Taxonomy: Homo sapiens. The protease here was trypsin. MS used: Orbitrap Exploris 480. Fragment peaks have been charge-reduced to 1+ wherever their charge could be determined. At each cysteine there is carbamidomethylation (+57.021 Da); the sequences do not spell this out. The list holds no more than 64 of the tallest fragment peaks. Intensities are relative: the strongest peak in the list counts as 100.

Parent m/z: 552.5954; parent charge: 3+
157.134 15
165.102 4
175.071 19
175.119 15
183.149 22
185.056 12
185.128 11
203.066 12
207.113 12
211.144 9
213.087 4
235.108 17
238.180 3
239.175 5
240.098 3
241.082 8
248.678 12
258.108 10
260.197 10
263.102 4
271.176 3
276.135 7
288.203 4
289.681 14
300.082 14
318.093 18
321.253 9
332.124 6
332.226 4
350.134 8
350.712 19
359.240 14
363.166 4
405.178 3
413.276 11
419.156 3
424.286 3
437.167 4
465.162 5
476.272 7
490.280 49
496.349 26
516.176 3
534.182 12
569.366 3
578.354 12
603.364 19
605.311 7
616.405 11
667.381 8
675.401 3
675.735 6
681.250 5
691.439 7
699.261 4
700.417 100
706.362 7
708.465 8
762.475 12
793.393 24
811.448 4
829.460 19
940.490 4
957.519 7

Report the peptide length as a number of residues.
Peptide length = 14 residues.

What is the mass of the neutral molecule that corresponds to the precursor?
A neutral mass of 1654.764 Da follows from (m/z − 1.00728) × 3.

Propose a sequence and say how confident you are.
DSDFSFQEPIMALR
Est. probability: 0.99

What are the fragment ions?
157.134 (int. AL-CO); 175.071 (a_2); 175.119 (y_1); 183.149 (int. PI-CO); 185.056 (b_2-H2O); 185.128 (int. AL); 203.066 (b_2); 207.113 (int. FS-CO); 211.144 (int. PI); 235.108 (int. FS); 240.098 (int. QE-H2O); 258.108 (int. QE); 263.102 (int. DF); 271.176 (y_2-NH3); 276.135 (int. FQ); 288.203 (y_2); 300.082 (b_3-H2O); 318.093 (b_3); 332.124 (int. SDF-H2O); 350.134 (int. SDF); 350.712 (y_6²⁺); 359.240 (y_3); 363.166 (int. SFQ); 405.178 (int. FQE); 437.167 (a_4); 465.162 (b_4); 490.280 (y_4); 534.182 (b_5-H2O); 603.364 (y_5); 681.250 (b_6-H2O); 699.261 (b_6); 700.417 (y_6); 811.448 (y_7-H2O); 829.460 (y_7); 940.490 (y_8-NH3); 957.519 (y_8)

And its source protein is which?
Serine-protein kinase ATM (ATM, Q13315), residues 2214 to 2227.

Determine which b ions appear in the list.
b2, b3, b4 and b6.

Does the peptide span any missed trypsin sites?
Zero missed sites.